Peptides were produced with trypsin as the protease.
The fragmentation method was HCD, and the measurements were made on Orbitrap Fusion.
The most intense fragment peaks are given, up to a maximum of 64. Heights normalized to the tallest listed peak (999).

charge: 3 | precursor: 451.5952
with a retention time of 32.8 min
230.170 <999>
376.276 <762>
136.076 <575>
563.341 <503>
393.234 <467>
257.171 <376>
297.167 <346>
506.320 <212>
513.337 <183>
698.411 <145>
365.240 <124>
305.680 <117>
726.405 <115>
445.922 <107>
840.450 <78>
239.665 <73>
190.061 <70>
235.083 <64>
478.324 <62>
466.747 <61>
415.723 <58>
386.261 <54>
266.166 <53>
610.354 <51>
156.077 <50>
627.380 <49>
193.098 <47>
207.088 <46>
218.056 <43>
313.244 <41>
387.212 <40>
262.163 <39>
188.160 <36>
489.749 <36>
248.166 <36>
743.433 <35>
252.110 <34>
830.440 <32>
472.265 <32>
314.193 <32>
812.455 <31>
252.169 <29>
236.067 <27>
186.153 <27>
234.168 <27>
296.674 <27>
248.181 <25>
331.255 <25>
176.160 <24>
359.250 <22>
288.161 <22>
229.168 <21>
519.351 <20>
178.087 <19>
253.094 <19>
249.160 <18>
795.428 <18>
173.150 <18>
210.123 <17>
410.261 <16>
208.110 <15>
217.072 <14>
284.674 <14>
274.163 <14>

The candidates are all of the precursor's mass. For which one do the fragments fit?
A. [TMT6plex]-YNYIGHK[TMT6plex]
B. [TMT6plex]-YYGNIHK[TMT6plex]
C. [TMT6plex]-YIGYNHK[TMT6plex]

C.

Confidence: secure
What each peak is: {"136.076": "Y immonium", "230.170": "cleaved tag", "252.110": "int NH", "257.171": "y2++", "305.680": "y3-NH3++", "314.193": "y3++", "359.250": "y1-NH3", "365.240": "a1", "376.276": "y1", "387.212": "y4-NH3++", "393.234": "b1", "415.723": "y5-NH3++", "445.922": "parent-NH3+++", "472.265": "y6-NH3++", "478.324": "a2", "506.320": "b2", "513.337": "y2", "563.341": "b3", "610.354": "y3-NH3", "627.380": "y3", "698.411": "a4", "726.405": "b4", "812.455": "a5", "830.440": "y5-NH3", "840.450": "b5"}